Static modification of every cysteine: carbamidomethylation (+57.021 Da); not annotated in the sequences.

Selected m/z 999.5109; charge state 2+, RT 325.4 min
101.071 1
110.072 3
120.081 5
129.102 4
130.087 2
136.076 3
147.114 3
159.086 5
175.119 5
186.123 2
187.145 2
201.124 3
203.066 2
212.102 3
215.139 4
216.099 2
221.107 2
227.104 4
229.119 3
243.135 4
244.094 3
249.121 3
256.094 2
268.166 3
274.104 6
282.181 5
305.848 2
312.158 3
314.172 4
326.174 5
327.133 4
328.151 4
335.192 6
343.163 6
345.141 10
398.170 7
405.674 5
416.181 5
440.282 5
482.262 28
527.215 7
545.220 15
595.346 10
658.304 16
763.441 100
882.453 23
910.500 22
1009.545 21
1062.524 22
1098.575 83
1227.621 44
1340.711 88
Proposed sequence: SDAAAEILETSFPAIFSTK
ID confidence: 0.99
Modified residues: none
Matched intensity: 78%
Backbone bonds with an ion: 14 of 18
Species: Toxoplasma gondii
Precursor neutral mass: 1997.007 Da
Stretches of unproven order: S1-D2, T10-S11, P13-A14, S17-T18
Identified fragments: {"immonium F": 120.08, "y1-H2O": 129.10, "y1-NH3": 130.09, "y1": 147.11, "b2": 203.07, "int EI-CO": 215.14, "int EI": 243.14, "b3-H2O": 256.09, "b3": 274.10, "int PAI": 282.18, "int AEI": 314.17, "b4-H2O": 327.13, "y3": 335.19, "int AAAE": 343.16, "b4": 345.14, "b5-H2O": 398.17, "b5": 416.18, "y4": 482.26, "b6-H2O": 527.22, "b6": 545.22, "y5": 595.35, "b7": 658.30, "y7": 763.44, "y8": 910.50, "y10": 1098.58, "y11": 1227.62, "y12": 1340.71}

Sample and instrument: Species listed for the study: Homo sapiens and Toxoplasma gondii RH. Digestion: trypsin. Spectra were acquired on Q Exactive HF.